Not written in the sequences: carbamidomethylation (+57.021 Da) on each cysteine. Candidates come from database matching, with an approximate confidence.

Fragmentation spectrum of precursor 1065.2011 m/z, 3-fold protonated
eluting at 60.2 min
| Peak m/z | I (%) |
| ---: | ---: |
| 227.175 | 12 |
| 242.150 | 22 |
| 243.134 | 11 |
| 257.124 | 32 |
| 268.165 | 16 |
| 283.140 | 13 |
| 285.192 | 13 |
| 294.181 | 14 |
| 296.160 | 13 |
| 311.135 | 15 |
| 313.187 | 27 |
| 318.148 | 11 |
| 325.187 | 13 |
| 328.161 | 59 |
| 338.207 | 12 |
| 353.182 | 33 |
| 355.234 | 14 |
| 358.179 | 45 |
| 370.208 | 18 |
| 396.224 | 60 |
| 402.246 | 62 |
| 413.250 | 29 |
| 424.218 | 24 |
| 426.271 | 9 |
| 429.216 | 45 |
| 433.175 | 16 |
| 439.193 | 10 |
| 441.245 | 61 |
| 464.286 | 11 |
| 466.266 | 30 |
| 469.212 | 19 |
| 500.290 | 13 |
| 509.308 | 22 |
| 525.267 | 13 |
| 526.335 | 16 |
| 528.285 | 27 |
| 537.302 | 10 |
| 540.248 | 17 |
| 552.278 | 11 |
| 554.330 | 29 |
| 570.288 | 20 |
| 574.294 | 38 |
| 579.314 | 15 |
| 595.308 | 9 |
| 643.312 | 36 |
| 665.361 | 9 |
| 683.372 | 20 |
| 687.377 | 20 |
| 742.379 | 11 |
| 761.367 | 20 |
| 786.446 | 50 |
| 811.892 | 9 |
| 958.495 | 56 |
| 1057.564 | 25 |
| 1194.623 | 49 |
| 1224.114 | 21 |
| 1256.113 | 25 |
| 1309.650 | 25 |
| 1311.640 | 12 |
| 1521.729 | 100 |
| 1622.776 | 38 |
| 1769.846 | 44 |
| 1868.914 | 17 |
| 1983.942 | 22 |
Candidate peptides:
* AGAQLLEPIM[+15.9949]AVDVFTPDDHVGDVIGDLNR (secure, 99%)
Modified residues: oxidation on M10 | Matched intensity: 76% | Backbone bonds with an ion: 17 of 29 | Protein match: Elongation factor G (fusA, B6ENH1) | Residues: 593-622
Labelled peaks: 227.18 (int LL) | 242.15 (int QL) | 243.13 (int LE) | 257.12 (int GAQ) | 311.14 (b_4-NH3) | 313.19 (int AQL) | 318.15 (int M[+15.9949]AV) | 328.16 (b_4) | 355.23 (int QLL) | 358.18 (int PIM[+15.9949]) | 370.21 (int GAQL) | 402.25 (y_3) | 413.25 (a_5) | 424.22 (b_5-NH3) | 426.27 (int AQLL) | 429.22 (int PIM[+15.9949]A) | 433.18 (int M[+15.9949]AVD) | 441.25 (b_5) | 526.34 (a_6) | 528.29 (int PIM[+15.9949]AV) | 537.30 (b_6-NH3) | 554.33 (b_6) | 574.29 (y_5) | 643.31 (int PIM[+15.9949]AVD) | 665.36 (b_7-H2O) | 683.37 (b_7) | 687.38 (y_6) | 761.37 (y_14++) | 786.45 (y_7) | 811.89 (y_15++) | 958.50 (y_9) | 1057.56 (y_10) | 1194.62 (y_11) | 1224.11 (y_23-CH4SO++) | 1256.11 (y_23++) | 1309.65 (y_12) | 1311.64 (y_24-H2O++) | 1521.73 (y_14) | 1622.78 (y_15) | 1769.85 (y_16) | 1868.91 (y_17) | 1983.94 (y_18)

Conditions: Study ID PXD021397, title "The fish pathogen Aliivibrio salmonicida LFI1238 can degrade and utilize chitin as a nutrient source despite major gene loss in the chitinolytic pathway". Taxon: Aliivibrio salmonicida LFI1238. Conditions of this sample: strain: LFI1238; medium: minimal medium with 1% beta-chitin as sole carbon source; time: mid-exponential phase. Digestion: trypsin. The mass spectrometer used was Q Exactive, with HCD as the fragmentation method.